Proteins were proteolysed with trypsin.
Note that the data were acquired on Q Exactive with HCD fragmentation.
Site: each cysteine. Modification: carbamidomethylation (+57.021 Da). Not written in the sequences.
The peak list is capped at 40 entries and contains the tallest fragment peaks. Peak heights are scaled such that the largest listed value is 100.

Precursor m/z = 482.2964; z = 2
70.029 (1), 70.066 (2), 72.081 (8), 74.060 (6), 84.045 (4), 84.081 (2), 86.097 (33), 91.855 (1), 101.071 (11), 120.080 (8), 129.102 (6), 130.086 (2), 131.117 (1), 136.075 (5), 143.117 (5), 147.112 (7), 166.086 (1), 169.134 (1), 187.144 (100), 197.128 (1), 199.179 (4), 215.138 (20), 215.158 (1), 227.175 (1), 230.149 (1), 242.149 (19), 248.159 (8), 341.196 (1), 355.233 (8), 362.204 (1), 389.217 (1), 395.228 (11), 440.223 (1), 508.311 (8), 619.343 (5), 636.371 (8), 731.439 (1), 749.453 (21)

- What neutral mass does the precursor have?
  The neutral mass is 962.578 Da, from (m/z − 1.00728) × 2.

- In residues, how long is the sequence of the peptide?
  It has 8 residues.

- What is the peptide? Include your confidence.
  TLLQIFTK
Estimated confidence: firm
Other contenders: none close

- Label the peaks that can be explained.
  74.060 is a1, 84.045 is Imm-Q-NH3, 84.081 is Imm-K-NH3, 86.097 is Imm-L/I, 101.071 is Imm-Q, 120.080 is Imm-F, 129.102 is y1-H2O, 130.086 is y1-NH3, 147.112 is y1, 187.144 is a2, 197.128 is b2-H2O, 199.179 is internal LL-CO, 215.138 is b2, 227.175 is internal LL, 230.149 is y2-H2O, 242.149 is internal LQ, 248.159 is y2, 355.233 is internal LLQ, 362.204 is internal IFT, 389.217 is internal QIF, 395.228 is y3, 508.311 is y4, 619.343 is y5-NH3, 636.371 is y5, 731.439 is y6-H2O, 749.453 is y6

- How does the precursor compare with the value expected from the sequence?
  Calculated m/z 482.2973 implies an error of -1.9 ppm.

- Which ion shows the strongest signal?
  The ion observed at m/z 187.144 is a2. It represents the first 2 residues (TL), charge 1+, minus CO.

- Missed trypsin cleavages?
  The peptide contains none.

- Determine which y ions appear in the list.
  y1, y2, y3, y4, y5 and y6.